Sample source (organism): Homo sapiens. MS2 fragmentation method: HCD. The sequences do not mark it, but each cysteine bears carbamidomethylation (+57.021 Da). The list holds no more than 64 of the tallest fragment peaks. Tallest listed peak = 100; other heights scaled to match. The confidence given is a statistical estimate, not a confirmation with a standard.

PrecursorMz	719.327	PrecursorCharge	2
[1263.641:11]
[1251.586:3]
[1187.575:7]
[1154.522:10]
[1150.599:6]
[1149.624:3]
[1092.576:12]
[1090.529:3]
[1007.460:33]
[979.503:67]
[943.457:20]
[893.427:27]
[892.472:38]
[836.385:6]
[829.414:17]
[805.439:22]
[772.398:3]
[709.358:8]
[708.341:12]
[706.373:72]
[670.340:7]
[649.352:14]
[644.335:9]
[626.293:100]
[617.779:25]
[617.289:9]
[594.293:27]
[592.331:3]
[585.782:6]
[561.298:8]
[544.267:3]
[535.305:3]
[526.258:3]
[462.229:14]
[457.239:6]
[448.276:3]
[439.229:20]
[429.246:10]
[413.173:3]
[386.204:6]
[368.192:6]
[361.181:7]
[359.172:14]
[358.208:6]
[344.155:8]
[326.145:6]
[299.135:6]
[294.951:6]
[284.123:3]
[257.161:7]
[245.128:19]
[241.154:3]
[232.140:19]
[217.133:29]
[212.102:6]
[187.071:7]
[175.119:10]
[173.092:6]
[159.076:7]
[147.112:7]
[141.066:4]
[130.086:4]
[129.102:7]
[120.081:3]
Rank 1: GEPFNGQM[+15.9949]VTEGR
Match confidence: high, 99%
Modifications: oxidation on M8 | Theoretical neutral mass: 1436.6354 Da | Intensity explained: 48% | Cleavages seen: 11 of 12 | From protein: Thrombospondin type-1 domain-containing protein 4 (THSD4, Q6ZMP0) | Measured neutral mass: 1436.639 Da | Residues whose order the peaks leave open: G1-E2
Explained peaks: y1 175.119; y2 232.140; y3 361.181; y4 462.229; y5 561.298; y6 708.341; y7 836.385; y8 893.427; y9 1007.460; y10 1154.522; y11 1251.586; y11++ 626.293; b2 187.071; b3 284.123; y3-NH3 344.155; y5-NH3 544.267; y6-CH4SO 644.335; y7-CH4SO 772.398; y8-CH4SO 829.414; y9-CH4SO 943.457; y10-CH4SO 1090.529; y11-CH4SO 1187.575; y11-CH4SO++ 594.293; y11-H2O++ 617.289; y11-NH3++ 617.779; a2 159.076; PFN internal 359.172; imm. F 120.081